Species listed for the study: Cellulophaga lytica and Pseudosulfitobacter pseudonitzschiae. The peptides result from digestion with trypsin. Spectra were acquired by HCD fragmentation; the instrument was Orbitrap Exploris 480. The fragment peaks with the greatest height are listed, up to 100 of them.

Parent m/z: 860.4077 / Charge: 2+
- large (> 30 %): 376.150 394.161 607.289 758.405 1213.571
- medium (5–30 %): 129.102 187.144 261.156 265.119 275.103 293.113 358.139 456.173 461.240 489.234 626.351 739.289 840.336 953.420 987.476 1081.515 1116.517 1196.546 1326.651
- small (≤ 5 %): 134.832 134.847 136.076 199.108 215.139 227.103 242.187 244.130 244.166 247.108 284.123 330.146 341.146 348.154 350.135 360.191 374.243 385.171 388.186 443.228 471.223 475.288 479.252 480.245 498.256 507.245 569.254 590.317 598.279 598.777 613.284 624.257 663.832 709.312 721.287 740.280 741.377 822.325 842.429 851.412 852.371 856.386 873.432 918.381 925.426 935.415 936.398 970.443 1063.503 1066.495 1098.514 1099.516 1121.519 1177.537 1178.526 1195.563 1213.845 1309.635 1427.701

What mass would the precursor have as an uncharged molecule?
1718.801 Da; that is (m/z − 1.00728) times 2.

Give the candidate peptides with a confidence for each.
EYTLPENDPADTLKN
Confidence in the match: 99%

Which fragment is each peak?
y2+ at 261.156, y3+ at 374.243, y4+ at 475.288, y5+ at 590.317, y7+ at 758.405, y8+ at 873.432, y9+ at 987.476, y10+ at 1116.517, y11+ at 1213.571, y11++ at 607.289, y12+ at 1326.651, y12++ at 663.832, y13+ at 1427.701, b2+ at 293.113, b3+ at 394.161, b4+ at 507.245, y2-NH3+ at 244.130, y7-NH3+ at 741.377, y9-NH3+ at 970.443, y10-H2O+ at 1098.514, y11-H2O+ at 1195.563, y11-NH3+ at 1196.546, y11-H2O++ at 598.279, y11-NH3++ at 598.777, y12-NH3+ at 1309.635, b2-H2O+ at 275.103, b3-H2O+ at 376.150, b4-H2O+ at 489.234, a2+ at 265.119, a4+ at 479.252, internal-TL-CO at 187.144, internal-PE-CO at 199.108, internal-TL at 215.139, internal-PE at 227.103, internal-LK at 242.187, internal-DPA at 284.123, internal-PEN at 341.146, internal-PADT at 385.171, internal-PEND at 456.173, internal-PADTL at 498.256, internal-PADTLK at 626.351, imm. Y at 136.076, y10-H2O+ M+1 at 1099.516

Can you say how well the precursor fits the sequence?
That is an error of +0.5 ppm, since the calculated m/z is 860.4072.

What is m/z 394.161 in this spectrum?
For m/z 394.161, the assignment is b3+: the first 3 residues (EYT), charge 1+.

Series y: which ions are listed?
y2, y3, y4, y5, y7, y8, y9, y10, y11, y12 and y13.

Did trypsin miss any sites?
The number of missed sites is 1: after K14.